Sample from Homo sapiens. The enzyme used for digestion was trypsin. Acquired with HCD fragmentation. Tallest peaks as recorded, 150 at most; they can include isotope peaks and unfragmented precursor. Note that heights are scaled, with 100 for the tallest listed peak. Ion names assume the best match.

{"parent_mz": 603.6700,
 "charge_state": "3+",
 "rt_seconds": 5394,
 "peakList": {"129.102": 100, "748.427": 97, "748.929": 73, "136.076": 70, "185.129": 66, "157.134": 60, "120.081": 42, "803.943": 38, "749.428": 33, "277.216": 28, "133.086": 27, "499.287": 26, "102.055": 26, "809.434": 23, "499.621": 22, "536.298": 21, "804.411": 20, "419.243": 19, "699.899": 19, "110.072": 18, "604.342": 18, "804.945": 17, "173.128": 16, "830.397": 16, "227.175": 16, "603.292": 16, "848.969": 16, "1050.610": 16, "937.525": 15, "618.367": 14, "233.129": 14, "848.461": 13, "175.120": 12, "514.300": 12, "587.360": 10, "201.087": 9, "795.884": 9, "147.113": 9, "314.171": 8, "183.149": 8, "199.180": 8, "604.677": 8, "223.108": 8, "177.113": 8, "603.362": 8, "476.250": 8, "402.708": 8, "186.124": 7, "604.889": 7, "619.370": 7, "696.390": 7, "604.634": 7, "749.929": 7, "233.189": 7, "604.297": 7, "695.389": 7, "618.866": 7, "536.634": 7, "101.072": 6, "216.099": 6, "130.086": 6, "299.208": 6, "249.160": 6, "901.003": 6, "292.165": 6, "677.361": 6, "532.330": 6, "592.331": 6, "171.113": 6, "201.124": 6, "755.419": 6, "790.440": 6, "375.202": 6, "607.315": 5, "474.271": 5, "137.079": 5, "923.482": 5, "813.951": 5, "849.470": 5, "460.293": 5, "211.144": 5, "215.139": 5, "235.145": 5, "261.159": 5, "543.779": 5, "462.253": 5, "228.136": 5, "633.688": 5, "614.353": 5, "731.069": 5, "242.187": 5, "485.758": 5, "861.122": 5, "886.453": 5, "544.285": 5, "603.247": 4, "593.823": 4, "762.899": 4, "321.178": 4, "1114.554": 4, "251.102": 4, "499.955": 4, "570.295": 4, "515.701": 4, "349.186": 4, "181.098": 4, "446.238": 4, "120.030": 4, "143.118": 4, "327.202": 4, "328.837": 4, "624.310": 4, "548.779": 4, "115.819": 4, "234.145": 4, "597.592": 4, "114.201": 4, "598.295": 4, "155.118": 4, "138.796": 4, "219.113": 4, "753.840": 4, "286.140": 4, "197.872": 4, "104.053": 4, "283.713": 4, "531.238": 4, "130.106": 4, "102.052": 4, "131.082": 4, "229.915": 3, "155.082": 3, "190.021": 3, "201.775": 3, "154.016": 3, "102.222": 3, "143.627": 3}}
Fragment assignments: 175.120: y1 | 419.243: y3 | 532.330: y4 | 695.389: y5 | 809.434: y6 | 937.525: y7 | 1050.610: y8 | 618.367: y10 2+ | 699.899: y11 2+ | 748.427: y12 2+ | 499.287: y12 3+ | 848.461: y14 2+ | 185.129: b2 | 314.171: b3 | 803.943: y13-H2O 2+ | 157.134: a2 | 299.208: internal-GKI | 349.186: internal-YGK | 446.238: internal-PYGK | 102.055: imm E | 104.053: imm M | 136.076: imm Y | 137.079: imm Y M+1 | 499.621: y12 3+ M+1 | 499.955: y12 3+ M+2 | 618.866: y10 2+ M+1 | 619.370: y10 2+ M+2 | 748.929: y12 2+ M+1 | 749.428: y12 2+ M+2 | 749.929: y12 2+ M+3 | 848.969: y14 2+ M+1 | 849.470: y14 2+ M+2
Call: LAEPYGKIKNYILMR (90%)
Molecular formula: C84H137N21O21S
Share of listed intensity explained: 46%
Bond coverage: 12 of 14
Source protein: Matrin-3 (MATR3, P43243)
Protein's organism: Homo sapiens
Neutral mass: 1807.988 Da
Stretches of unproven order: G6-K7, L13-M14